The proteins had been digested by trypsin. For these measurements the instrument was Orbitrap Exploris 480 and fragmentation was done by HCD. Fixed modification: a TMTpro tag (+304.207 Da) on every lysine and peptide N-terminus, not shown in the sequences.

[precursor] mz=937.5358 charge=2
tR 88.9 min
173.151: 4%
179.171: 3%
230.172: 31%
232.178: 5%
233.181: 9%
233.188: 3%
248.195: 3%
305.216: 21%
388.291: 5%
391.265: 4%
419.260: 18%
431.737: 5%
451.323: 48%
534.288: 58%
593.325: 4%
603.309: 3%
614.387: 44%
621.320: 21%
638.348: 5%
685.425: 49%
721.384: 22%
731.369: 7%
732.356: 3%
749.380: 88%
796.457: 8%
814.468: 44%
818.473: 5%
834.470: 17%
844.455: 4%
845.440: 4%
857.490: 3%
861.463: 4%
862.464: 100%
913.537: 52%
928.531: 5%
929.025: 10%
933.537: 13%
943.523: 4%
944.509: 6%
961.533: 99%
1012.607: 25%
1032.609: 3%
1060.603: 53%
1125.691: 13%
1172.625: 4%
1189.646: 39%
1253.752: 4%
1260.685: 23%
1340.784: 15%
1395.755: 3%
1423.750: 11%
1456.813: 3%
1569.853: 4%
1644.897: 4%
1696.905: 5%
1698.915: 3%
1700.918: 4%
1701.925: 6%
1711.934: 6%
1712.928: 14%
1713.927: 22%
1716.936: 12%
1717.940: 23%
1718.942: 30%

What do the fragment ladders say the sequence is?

Converting the precursor at m/z 937.5358 (2+) to neutral mass gives 1873.057 Da.

y series (read from the C-terminus; start 19.018, water plus a proton):
y1 451.323: +432.305 = K(+304.21)
y2 614.387: +163.064 = Y
y3 685.425: +71.038 = A
y4 814.468: +129.043 = E
y5 913.537: +99.069 = V
y6 1012.607: +99.070 = V
y7 1125.691: +113.084 = L/I
y8 1253.752: +128.061 = Q
y9 1340.784: +87.032 = S
The last y ion falls 533.28 short of MH+, which corresponds to a gap that could be D + N, after taking off the terminal +304.21

The b ladder begins at 1.007 (a proton) and is read from the N-terminus:
b1 419.260: +418.253 = N with the terminal +304.21
b2 534.288: +115.028 = D
b3 621.320: +87.032 = S
b4 749.380: +128.060 = Q
b5 862.464: +113.084 = L/I
b6 961.533: +99.069 = V
b7 1060.603: +99.070 = V
b8 1189.646: +129.043 = E
b9 1260.685: +71.039 = A
b10 1423.750: +163.065 = Y
The gap from the last b ion to the whole peptide (MH+, less water) is 432.30, which corresponds to K(+304.21)

Matched peptide: NDSQLVVEAYK. Calculated mass: 1873.044 Da. The mass differences alone cannot distinguish L from I.

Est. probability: 99%
Matched peaks: 862.464 b5; 961.533 b6; 749.380 b4; 534.288 b2; 1060.603 b7; 913.537 y5; 685.425 y3; 451.323 y1; 614.387 y2; 814.468 y4; 1189.646 b8; 1012.607 y6; 1260.685 b9; 721.384 a4; 621.320 b3; 305.216 tag ion; 419.260 b1; 834.470 a5; 1340.784 y9; 933.537 a6; 1125.691 y7; 1423.750 b10; 929.025 precursor-NH3 2+; 796.457 y4-H2O; 731.369 b4-H2O; 944.509 b6-NH3; 928.531 precursor-H2O 2+; 943.523 b6-H2O; 1172.625 b8-NH3; 593.325 a3; 1253.752 y8; 844.455 b5-H2O; 391.265 a1; 845.440 b5-NH3; 732.356 b4-NH3; 1032.609 a7; 603.309 b3-H2O; 1395.755 a10